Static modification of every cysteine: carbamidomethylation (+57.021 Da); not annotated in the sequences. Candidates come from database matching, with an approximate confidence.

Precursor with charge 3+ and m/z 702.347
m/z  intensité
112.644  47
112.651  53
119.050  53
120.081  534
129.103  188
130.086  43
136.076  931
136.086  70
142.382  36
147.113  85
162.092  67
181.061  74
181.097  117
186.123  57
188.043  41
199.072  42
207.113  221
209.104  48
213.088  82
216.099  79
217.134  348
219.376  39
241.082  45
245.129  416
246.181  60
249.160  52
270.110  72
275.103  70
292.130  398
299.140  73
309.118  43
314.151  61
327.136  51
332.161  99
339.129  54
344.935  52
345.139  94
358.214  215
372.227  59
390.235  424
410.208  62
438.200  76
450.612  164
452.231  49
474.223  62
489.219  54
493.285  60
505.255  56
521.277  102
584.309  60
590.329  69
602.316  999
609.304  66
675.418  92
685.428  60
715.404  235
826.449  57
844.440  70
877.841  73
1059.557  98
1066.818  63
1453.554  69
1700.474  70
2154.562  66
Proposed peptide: FSPFLYYQSQELPN[Deamidated]GSVK
Posterior probability: 0.90
Modified residues: deamidation on N14
Molecular formula: C99H141N21O30
Theoretical neutral mass: 2104.0153 Da
Intensity explained: 72%
Backbone bonds with an ion: 8 of 17
Neutral mass: 2104.019 Da
Order not fixed by the main ion series: F1-P3, F4-Q10, G15-S16
Peak labels: Imm-F = 120.081, y1-H2O = 129.103, y1-NH3 = 130.086, Imm-Y = 136.076, y1 = 147.113, a2 = 207.113, internal-PN[Deamidated] = 213.088, internal-QS = 216.099, internal-PF-CO = 217.134, internal-PF = 245.129, y2 = 246.181, internal-PN[Deamidated]G = 270.110, internal-YQ = 292.130, internal-YY-CO = 299.140, b3-H2O = 314.151, internal-YY = 327.136, b3 = 332.161, internal-SQE = 345.139, internal-PFL = 358.214, y4-H2O = 372.227, y4 = 390.235, y5 = 505.255, internal-PFLY = 521.277, y6-H2O = 584.309, y6 = 602.316, y7 = 715.404, y8 = 844.440

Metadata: The analysed material came from Homo sapiens. Dissociation method: HCD.